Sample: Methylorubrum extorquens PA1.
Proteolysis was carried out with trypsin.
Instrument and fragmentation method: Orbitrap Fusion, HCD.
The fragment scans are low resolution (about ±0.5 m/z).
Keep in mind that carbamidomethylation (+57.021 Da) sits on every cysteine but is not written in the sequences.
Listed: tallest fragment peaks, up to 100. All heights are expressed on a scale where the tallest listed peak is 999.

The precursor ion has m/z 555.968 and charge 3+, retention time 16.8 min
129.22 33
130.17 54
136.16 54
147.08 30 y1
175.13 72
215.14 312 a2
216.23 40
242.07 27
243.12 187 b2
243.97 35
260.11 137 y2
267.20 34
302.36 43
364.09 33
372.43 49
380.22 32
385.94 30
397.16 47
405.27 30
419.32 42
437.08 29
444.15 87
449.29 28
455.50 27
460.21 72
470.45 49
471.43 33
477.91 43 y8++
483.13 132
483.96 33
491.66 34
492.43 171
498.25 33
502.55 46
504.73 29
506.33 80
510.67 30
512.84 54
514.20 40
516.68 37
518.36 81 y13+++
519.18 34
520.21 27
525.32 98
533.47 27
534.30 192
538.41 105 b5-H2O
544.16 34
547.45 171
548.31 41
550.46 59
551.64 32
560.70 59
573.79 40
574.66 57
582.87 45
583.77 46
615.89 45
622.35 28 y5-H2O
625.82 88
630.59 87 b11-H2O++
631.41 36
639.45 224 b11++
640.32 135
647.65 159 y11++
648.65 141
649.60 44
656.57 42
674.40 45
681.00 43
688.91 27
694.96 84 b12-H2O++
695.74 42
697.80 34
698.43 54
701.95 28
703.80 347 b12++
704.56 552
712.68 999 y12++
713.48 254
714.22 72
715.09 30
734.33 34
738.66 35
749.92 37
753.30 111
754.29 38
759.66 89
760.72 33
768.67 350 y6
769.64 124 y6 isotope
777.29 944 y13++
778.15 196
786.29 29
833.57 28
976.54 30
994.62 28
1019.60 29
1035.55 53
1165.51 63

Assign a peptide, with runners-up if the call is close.
IEEALRADKNHEIK (high)

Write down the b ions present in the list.
b2, b11 and b12.

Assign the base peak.
Identity of m/z 712.68: y12++ - the last 12 residues (EALRADKNHEIK), charge 2+.

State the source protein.
Serine--glyoxylate aminotransferase (KEC54_10185, A0AAX3WMZ9), residues 126 to 139; the same sequence is also encoded elsewhere (other genes: 1).